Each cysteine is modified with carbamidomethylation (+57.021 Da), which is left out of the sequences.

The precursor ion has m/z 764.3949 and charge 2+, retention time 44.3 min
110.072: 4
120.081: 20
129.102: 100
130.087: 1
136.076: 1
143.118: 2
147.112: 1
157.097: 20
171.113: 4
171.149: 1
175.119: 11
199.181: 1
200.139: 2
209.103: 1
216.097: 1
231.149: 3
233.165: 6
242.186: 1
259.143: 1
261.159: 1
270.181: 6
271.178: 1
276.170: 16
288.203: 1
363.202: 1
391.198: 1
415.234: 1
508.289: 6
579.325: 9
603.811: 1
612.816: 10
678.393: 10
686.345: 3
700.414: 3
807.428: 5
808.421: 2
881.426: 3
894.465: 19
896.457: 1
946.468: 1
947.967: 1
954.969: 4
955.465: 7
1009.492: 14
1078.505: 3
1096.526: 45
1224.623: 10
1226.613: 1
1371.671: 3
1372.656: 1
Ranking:
1. (+43.01)-IFKSDSEVAGYIR | 99%
Precursor mass error: +1.5 ppm | Intensity explained: 84% | Protein: Probable serine carboxypeptidase CPVL (CPVL, Q9H3G5) | Organism: Homo sapiens | Measured neutral mass: 1526.775 Da | Residues whose order the peaks leave open: G10-Y11
Marked peaks:
129.10 → a1
1096.53 → y10
157.10 → b1
120.08 → imm. F
894.47 → y8
276.17 → a2
1009.49 → y9
175.12 → y1
1224.62 → y11
678.39 → y6
612.82 → y11^2
579.33 → y5
508.29 → y4
807.43 → y7
171.11 → int. VA
1078.51 → y10-H2O
686.35 → y12^2
143.12 → int. VA-CO
136.08 → imm. Y
271.18 → y2-NH3
288.20 → y2
603.81 → y11-H2O^2
363.20 → int. FKS
391.20 → int. VAGY
415.23 → b3-NH3

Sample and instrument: Sample from Homo sapiens. The sample: material: lung tissue; clinical group: adjacent non-tumor lung; method: label-free LC-MS/MS, Q Exactive, basic reversed-phase fractionation; fraction: bRPLC fraction 08. Digestion was done with trypsin. Fragmentation: HCD.